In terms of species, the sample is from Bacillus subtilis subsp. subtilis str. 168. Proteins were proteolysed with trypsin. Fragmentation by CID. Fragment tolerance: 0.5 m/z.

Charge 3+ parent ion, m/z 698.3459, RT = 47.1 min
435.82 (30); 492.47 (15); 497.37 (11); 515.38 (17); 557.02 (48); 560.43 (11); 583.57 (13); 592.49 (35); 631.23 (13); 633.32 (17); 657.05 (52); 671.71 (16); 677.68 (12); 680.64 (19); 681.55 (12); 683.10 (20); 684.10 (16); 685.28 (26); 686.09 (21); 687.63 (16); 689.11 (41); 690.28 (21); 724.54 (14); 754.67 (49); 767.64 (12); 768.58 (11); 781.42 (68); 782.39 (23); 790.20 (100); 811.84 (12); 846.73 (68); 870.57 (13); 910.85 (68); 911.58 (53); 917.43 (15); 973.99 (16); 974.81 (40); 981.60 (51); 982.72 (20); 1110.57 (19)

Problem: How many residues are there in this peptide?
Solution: Residue count: 19.

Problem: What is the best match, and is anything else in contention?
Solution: SGGAELAQRLEAEGYDWIK
Posterior probability: 0.99
Other candidates: -

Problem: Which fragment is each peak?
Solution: y13^2 790.20; y14^2 846.73; y15^2 910.85; y6 781.42; b13^2 657.05; y8 981.60; y12^2 754.67; b11^2 557.02; b12^2 592.49; b9^2 435.82; y6 M+1 782.39; y8 M+1 982.72; y9 1110.57; b6 515.38; b18^2 973.99; b10^2 492.47; b17^2 917.43; y5 724.54; b9 870.57; b12-18^2 583.57; b6-18 497.37

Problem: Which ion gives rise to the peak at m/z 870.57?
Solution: m/z 870.57 corresponds to b9, i.e. the first 9 residues (SGGAELAQR), charge 1+.

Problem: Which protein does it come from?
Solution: Vegetative protein 296 (sufC, P80866), residues 229 to 247.